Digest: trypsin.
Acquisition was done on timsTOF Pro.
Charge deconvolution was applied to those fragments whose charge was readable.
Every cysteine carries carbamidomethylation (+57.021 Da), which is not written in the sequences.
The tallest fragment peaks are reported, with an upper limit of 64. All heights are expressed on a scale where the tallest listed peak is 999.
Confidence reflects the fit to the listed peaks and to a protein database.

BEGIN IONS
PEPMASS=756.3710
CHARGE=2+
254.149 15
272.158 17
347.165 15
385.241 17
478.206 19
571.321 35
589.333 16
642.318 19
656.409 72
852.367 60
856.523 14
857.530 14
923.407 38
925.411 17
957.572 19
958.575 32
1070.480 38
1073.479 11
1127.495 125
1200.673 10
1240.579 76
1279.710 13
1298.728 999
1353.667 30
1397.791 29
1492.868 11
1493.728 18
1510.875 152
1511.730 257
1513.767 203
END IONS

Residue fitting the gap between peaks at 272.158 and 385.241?
Peak-to-peak difference 113.083; matches leucine or isoleucine (L/I), residue mass 113.084.

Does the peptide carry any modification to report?
Yes. Mods: hydroxyisobutyrylation on K9.

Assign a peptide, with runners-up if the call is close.
#1 ASILGFACK[hydroxyisobutyryl]MGDR: 0.90

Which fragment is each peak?
347.165 -> y3 +GDR | 478.206 -> y4 +M | 852.367 -> y6 +CK[hydroxyisobutyryl] | 923.407 -> y7 +A | 1070.480 -> y8 +F | 1127.495 -> y9 +G | 1240.579 -> y10 +L | 1353.667 -> y11 +I | 272.158 -> b3 +ASI | 385.241 -> b4 +L | 589.333 -> b6 +GF | 254.149 -> b3-H2O | 571.321 -> b6-H2O | 1511.730 -> precursor